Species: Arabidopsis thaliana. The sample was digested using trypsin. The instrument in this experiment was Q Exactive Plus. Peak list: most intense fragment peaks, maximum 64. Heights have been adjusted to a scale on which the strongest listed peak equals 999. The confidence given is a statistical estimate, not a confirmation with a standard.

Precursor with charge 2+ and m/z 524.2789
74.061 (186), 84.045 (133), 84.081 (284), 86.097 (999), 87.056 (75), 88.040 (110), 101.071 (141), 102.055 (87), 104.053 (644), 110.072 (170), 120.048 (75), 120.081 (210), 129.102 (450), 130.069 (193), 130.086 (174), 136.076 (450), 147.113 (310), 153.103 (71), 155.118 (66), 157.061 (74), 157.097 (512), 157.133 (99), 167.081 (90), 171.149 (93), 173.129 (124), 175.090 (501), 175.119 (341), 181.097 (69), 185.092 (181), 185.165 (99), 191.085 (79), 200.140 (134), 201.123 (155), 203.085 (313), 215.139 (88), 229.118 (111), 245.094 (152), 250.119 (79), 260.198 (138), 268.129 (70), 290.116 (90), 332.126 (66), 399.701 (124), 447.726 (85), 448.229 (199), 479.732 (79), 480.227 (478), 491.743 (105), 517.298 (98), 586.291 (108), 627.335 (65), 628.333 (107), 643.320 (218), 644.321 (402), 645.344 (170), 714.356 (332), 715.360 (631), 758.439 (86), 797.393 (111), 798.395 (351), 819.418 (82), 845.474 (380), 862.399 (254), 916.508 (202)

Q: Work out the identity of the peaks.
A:
147.113	y_1
260.198	y_2
517.298	y_4
758.439	y_6
845.474	y_7
916.508	y_8
203.085	b_2
290.116	b_3
129.102	y_1-H2O
130.086	y_1-NH3
628.333	y_5-NH3
175.090	a_2
84.045	E-H2O immonium
84.081	K-NH3 immonium
86.097	L/I immonium
101.071	Q immonium
102.055	E immonium
104.053	M immonium

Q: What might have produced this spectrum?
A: MASLQQEIK
Match confidence: near certain

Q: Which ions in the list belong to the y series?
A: y1, y2, y4, y6, y7 and y8.

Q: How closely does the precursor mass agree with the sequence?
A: Taking 524.2788 as the calculated m/z, the error equals +0.2 ppm.

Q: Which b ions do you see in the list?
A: b2 and b3.